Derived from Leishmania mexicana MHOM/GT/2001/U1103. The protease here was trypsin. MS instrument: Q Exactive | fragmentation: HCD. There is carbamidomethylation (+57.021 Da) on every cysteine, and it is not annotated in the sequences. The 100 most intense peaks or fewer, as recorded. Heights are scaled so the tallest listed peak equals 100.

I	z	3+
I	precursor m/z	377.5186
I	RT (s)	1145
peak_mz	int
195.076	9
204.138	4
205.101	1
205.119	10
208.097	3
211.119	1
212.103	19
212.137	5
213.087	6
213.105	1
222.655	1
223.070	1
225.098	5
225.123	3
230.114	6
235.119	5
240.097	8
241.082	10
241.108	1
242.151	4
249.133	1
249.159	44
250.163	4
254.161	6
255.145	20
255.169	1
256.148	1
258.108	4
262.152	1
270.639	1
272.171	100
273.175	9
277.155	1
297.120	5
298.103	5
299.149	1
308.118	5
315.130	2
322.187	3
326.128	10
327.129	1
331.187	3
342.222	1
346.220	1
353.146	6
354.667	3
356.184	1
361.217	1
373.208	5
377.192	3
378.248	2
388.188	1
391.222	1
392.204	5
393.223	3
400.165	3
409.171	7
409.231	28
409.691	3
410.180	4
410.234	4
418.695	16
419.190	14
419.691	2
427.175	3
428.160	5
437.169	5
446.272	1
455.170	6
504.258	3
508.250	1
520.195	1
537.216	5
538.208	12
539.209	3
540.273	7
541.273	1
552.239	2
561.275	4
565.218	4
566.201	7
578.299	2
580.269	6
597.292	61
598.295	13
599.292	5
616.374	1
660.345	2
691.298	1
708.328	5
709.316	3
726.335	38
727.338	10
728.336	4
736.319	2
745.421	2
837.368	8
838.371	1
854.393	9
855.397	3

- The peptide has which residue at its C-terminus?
  R = arginine.

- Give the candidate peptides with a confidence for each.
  {"YIQEGMHPR": "almost certain"}

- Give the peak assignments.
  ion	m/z
y2	272.17
y3	409.23
y3++	205.12
y4	540.27
y4++	270.64
y5	597.29
y5++	299.15
y6	726.34
y7	854.39
b2	277.16
y2-H2O	254.16
y2-NH3	255.15
y3-H2O	391.22
y3-NH3	392.20
y5-NH3	580.27
y6-H2O	708.33
y6-H2O++	354.67
y7-NH3	837.37
y7-H2O++	418.70
y7-NH3++	419.19
b3-NH3	388.19
a2	249.16
int QE-CO	230.11
int HP	235.12
int QE-H2O	240.10
int IQ	242.15
int QE	258.11
int QEG-H2O	297.12
int QEG	315.13
int GMH	326.13
int EGMH	455.17
a2 isotope	250.16
y2-NH3 isotope	256.15
y2 isotope	273.18
int GMH isotope	327.13
y3 isotope	410.23
y7-NH3++ isotope	419.69
y4 isotope	541.27
y5 isotope	598.30
y6 isotope	727.34
y6 2nd isotope	728.34
y7-NH3 isotope	838.37
y7 isotope	855.40